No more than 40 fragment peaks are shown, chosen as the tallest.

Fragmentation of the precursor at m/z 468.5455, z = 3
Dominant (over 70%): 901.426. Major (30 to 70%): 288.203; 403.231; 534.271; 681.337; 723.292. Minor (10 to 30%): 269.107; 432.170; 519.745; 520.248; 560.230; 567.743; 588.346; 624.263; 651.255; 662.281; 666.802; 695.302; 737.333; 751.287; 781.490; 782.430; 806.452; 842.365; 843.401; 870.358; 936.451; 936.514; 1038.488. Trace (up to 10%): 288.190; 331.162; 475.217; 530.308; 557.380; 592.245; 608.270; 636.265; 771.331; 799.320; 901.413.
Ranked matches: {"AYMHGYFMDIR": "99%"}
Formula: C64H90N16O16S2
Explained intensity: 64%
Measured neutral mass: 1402.615 Da
Interpreted peaks:
  288.20 y2
  403.23 y3
  534.27 y4
  681.34 y5
  901.43 y7
  1038.49 y8
  519.75 y8 2+
  666.80 y10 2+
  560.23 b5
  723.29 b6
  870.36 b7
  695.30 a6
  842.37 a7
  269.11 internal MH
  432.17 internal YMH
  520.25 y8 2+ iso1

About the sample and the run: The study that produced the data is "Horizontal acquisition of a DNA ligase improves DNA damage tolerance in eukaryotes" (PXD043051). The origin of the sample is Adineta vaga. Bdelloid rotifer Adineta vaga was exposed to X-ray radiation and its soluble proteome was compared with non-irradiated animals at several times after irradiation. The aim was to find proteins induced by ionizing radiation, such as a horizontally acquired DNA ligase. Experimental condition: material: whole animal soluble protein extract. Enzymatic digestion was performed using trypsin. Tandem mass spectra were obtained on timsTOF Pro.